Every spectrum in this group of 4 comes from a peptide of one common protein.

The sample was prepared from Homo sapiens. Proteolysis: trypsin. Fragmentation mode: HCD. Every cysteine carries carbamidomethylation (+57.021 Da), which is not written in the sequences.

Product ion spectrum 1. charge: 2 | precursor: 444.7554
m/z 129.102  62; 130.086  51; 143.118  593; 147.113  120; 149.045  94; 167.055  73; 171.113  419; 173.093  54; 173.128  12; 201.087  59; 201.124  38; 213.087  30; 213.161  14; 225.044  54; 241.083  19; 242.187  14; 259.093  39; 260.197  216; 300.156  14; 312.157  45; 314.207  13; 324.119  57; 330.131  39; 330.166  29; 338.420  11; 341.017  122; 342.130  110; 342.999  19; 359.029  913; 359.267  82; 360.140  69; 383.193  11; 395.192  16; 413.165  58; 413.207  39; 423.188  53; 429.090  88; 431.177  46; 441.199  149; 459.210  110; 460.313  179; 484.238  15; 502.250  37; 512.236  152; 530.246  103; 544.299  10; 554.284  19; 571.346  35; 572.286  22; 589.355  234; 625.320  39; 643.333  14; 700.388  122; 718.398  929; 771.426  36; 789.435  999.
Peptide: VAEETVIK
P(correct): 99%
Alternative assignments: none found
Matched peaks:
m/z 129.102  62 y1-H2O; 130.086  51 y1-NH3; 143.118  593 a2; 147.113  120 y1; 149.045  94 ?; 167.055  73 ?; 171.113  419 b2; 173.093  54 internal AE-CO; 173.128  12 internal TV-CO; 201.087  59 internal AE; 201.124  38 internal TV; 213.087  30 ?; 213.161  14 internal VI; 225.044  54 ?; 241.083  19 internal EE-H2O; 242.187  14 y2-H2O; 259.093  39 internal EE; 260.197  216 y2; 300.156  14 b3; 312.157  45 internal ETV-H2O; 314.207  13 internal TVI; 324.119  57 ?; 330.131  39 internal AEE; 330.166  29 internal ETV; 338.420  11 ?; 341.017  122 ?; 342.130  110 internal EET-H2O; 342.999  19 ?; 359.029  913 ?; 359.267  82 y3; 360.140  69 internal EET; 383.193  11 ?; 395.192  16 ?; 413.165  58 ?; 413.207  39 ?; 423.188  53 ?; 429.090  88 ?; 431.177  46 internal AEET; 441.199  149 ?; 459.210  110 internal EETV; 460.313  179 y4; 484.238  15 ?; 502.250  37 a5; 512.236  152 b5-H2O; 530.246  103 b5; 544.299  10 ?; 554.284  19 ?; 571.346  35 y5-H2O; 572.286  22 ?; 589.355  234 y5; 625.320  39 ?; 643.333  14 ?; 700.388  122 y6-H2O; 718.398  929 y6; 771.426  36 y7-H2O; 789.435  999 y7.

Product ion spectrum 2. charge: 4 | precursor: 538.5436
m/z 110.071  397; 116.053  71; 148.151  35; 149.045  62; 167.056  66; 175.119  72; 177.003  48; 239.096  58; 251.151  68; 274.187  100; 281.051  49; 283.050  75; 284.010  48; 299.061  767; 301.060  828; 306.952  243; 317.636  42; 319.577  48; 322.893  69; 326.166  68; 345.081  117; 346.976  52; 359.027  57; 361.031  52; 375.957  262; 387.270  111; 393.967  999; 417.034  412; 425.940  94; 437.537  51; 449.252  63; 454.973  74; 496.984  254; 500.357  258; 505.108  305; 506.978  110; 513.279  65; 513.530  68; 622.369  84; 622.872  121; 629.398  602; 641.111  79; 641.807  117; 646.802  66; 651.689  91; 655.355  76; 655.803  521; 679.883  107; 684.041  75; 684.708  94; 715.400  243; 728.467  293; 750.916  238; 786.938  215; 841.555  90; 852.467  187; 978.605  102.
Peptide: TPLHMAAADGHAHIVELLVR
P(correct): 99%
Alternative assignments: none found
Matched peaks:
m/z 110.071  397 imm. H; 116.053  71 ?; 148.151  35 ?; 149.045  62 ?; 167.056  66 ?; 175.119  72 y1; 177.003  48 ?; 239.096  58 ?; 251.151  68 ?; 274.187  100 y2; 281.051  49 ?; 283.050  75 ?; 284.010  48 ?; 299.061  767 ?; 301.060  828 ?; 306.952  243 ?; 317.636  42 ?; 319.577  48 ?; 322.893  69 ?; 326.166  68 b6^2; 345.081  117 ?; 346.976  52 ?; 359.027  57 ?; 361.031  52 ?; 375.957  262 ?; 387.270  111 y3; 393.967  999 ?; 417.034  412 ?; 425.940  94 ?; 437.537  51 b13^3; 449.252  63 b4; 454.973  74 ?; 496.984  254 ?; 500.357  258 y4; 505.108  305 ?; 506.978  110 ?; 513.279  65 y19^4; 513.530  68 y19^4 M+1; 622.369  84 y11^2; 622.872  121 y11^2 M+1; 629.398  602 y5; 641.111  79 ?; 641.807  117 ?; 646.802  66 b13-H2O^2; 651.689  91 y18^3; 655.355  76 ?; 655.803  521 b13^2; 679.883  107 y12^2; 684.041  75 y19^3; 684.708  94 ?; 715.400  243 y13^2; 728.467  293 y6; 750.916  238 y14^2; 786.938  215 ?; 841.555  90 y7; 852.467  187 ?; 978.605  102 y8.

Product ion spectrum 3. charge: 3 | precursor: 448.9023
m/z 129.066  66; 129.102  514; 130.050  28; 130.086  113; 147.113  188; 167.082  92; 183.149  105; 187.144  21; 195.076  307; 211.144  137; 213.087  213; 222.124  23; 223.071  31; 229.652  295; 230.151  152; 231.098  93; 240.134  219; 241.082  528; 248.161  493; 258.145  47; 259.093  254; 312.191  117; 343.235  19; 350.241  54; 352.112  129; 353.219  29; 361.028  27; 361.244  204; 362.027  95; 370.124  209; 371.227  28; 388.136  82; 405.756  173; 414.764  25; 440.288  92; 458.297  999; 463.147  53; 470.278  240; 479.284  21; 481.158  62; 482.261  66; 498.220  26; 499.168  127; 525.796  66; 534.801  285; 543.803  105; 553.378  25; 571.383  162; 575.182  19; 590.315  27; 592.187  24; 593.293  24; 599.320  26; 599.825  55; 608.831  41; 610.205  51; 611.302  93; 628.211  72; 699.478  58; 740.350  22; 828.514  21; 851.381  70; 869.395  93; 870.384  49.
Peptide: EEEEEKLPLTK
P(correct): 99%
Alternative assignments: none found
Matched peaks:
m/z 129.066  66 ?; 129.102  514 y1-H2O; 130.050  28 ?; 130.086  113 y1-NH3; 147.113  188 y1; 167.082  92 ?; 183.149  105 internal LP-CO; 187.144  21 ?; 195.076  307 ?; 211.144  137 internal LP; 213.087  213 ?; 222.124  23 ?; 223.071  31 ?; 229.652  295 y4^2; 230.151  152 y2-H2O; 231.098  93 a2; 240.134  219 internal EK-H2O; 241.082  528 b2-H2O; 248.161  493 y2; 258.145  47 internal EK; 259.093  254 b2; 312.191  117 internal PLT; 343.235  19 y3-H2O; 350.241  54 y6^2; 352.112  129 ?; 353.219  29 internal EKL-H2O; 361.028  27 ?; 361.244  204 y3; 362.027  95 ?; 370.124  209 b3-H2O; 371.227  28 internal EKL; 388.136  82 b3; 405.756  173 y7-H2O^2; 414.764  25 y7^2; 440.288  92 y4-H2O; 458.297  999 y4; 463.147  53 ?; 470.278  240 y8-H2O^2; 479.284  21 y8^2; 481.158  62 ?; 482.261  66 ?; 498.220  26 ?; 499.168  127 b4-H2O; 525.796  66 ?; 534.801  285 y9-H2O^2; 543.803  105 y9^2; 553.378  25 y5-H2O; 571.383  162 y5; 575.182  19 ?; 590.315  27 ?; 592.187  24 ?; 593.293  24 ?; 599.320  26 y10-H2O^2; 599.825  55 ?; 608.831  41 ?; 610.205  51 ?; 611.302  93 ?; 628.211  72 b5-H2O; 699.478  58 y6; 740.350  22 ?; 828.514  21 y7; 851.381  70 ?; 869.395  93 b7-H2O; 870.384  49 b7-NH3.

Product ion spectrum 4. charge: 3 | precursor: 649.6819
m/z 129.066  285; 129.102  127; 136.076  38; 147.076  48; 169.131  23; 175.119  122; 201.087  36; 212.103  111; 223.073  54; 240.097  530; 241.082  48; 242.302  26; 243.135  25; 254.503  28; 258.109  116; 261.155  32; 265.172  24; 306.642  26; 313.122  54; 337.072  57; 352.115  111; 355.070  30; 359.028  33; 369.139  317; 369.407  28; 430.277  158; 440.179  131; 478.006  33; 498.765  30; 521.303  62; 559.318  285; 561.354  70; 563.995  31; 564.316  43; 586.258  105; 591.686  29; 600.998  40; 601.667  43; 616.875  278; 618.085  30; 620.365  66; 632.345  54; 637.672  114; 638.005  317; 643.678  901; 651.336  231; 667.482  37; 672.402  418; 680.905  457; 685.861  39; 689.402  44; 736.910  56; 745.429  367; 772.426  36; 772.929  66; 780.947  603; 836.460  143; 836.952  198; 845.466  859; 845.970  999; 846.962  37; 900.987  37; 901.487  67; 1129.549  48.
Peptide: EQEAEQYRLKLEAIAR
P(correct): 99%
Alternative assignments: none found
Matched peaks:
m/z 129.066  285 ?; 129.102  127 ?; 136.076  38 imm. Y; 147.076  48 ?; 169.131  23 ?; 175.119  122 y1; 201.087  36 internal EA; 212.103  111 ?; 223.073  54 ?; 240.097  530 b2-H2O; 241.082  48 b2-NH3; 242.302  26 ?; 243.135  25 internal LE; 254.503  28 ?; 258.109  116 b2; 261.155  32 ?; 265.172  24 ?; 306.642  26 ?; 313.122  54 ?; 337.072  57 ?; 352.115  111 ?; 355.070  30 ?; 359.028  33 ?; 369.139  317 b3-H2O; 369.407  28 ?; 430.277  158 y4; 440.179  131 b4-H2O; 478.006  33 ?; 498.765  30 ?; 521.303  62 ?; 559.318  285 y5; 561.354  70 internal YRLK; 563.995  31 ?; 564.316  43 ?; 586.258  105 ?; 591.686  29 ?; 600.998  40 ?; 601.667  43 ?; 616.875  278 y10^2; 618.085  30 ?; 620.365  66 ?; 632.345  54 ?; 637.672  114 ?; 638.005  317 ?; 643.678  901 precursor-H2O^3; 651.336  231 ?; 667.482  37 ?; 672.402  418 y6; 680.905  457 y11^2; 685.861  39 b11-H2O^2; 689.402  44 ?; 736.910  56 y12-NH3^2; 745.429  367 y12^2; 772.426  36 y13-NH3^2; 772.929  66 y13-NH3^2 M+1; 780.947  603 y13^2; 836.460  143 y14-H2O^2; 836.952  198 y14-NH3^2; 845.466  859 y14^2; 845.970  999 y14^2 M+1; 846.962  37 ?; 900.987  37 y15-NH3^2; 901.487  67 y15-NH3^2 M+1; 1129.549  48 ?.

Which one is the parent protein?
GA-binding protein subunit beta-2 (GABPB2, Q8TAK5).

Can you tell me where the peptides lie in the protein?
TPLHMAAADGHAHIVELLVR (73-92), VAEETVIK (316-323), EEEEEKLPLTK (324-334), EQEAEQYRLKLEAIAR (379-394).

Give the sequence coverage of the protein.
They cover 12% of the protein, 55 of its 448 residues.